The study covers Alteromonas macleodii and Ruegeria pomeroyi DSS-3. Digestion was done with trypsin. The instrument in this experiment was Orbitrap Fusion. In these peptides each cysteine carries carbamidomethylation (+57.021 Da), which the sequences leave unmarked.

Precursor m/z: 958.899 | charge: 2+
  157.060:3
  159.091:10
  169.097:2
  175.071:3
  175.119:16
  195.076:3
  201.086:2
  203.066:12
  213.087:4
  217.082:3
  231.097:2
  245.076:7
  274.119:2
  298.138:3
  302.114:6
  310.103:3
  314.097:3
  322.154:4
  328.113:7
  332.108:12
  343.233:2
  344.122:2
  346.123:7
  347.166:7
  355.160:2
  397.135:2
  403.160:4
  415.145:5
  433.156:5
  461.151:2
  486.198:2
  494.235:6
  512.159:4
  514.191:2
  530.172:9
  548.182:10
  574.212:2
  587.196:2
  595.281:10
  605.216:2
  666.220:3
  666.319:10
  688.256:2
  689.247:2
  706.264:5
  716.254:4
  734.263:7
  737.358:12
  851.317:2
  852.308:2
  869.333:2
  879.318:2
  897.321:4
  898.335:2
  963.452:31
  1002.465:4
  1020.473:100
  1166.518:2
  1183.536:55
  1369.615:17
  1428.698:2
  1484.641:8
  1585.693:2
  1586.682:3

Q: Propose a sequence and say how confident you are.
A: SDETDWYGPEAATFGDR (firm)

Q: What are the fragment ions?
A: y(1) +R at 175.119, y(3) +GD at 347.166, y(4) +F at 494.235, y(5) +T at 595.281, y(6) +A at 666.319, y(7) +A at 737.358, y(9) +PE at 963.452, y(10) +G at 1020.473, y(11) +Y at 1183.536, y(12) +W at 1369.615, y(13) +D at 1484.641, y(14) +T at 1585.693, b(2) +SD at 203.066, b(3) +E at 332.108, b(4) +T at 433.156, b(5) +D at 548.182, b(6) +W at 734.263, b(7) +Y at 897.321, y(10)-H2O at 1002.465, y(11)-NH3 at 1166.518, b(3)-H2O at 314.097, b(4)-H2O at 415.145, b(5)-H2O at 530.172, b(6)-H2O at 716.254, b(7)-H2O at 879.318, a(2) at 175.071, a(6) at 706.264, a(7) at 869.333, int. EA at 201.086, int. ET-H2O at 213.087, int. TD at 217.082, int. ET at 231.097, int. DE at 245.076, int. DW-CO at 274.119, int. PEA at 298.138, int. DW at 302.114, int. DET-H2O at 328.113, int. DET at 346.123, int. GPEA at 355.160, int. TDW at 403.160, int. DETD at 461.151, imm W at 159.091, y(14) isotope at 1586.682

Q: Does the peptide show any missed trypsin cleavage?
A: Missed sites: 0.

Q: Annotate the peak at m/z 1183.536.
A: m/z 1183.536 = y(11); the last 11 residues (YGPEAATFGDR), charge 1+.

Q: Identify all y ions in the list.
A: y1, y3, y4, y5, y6, y7, y9, y10, y11, y12, y13 and y14.

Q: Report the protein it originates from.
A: DNA-binding protein, putative (SPO1265, Q5LTZ5, Ruegeria pomeroyi), residues 2 to 18.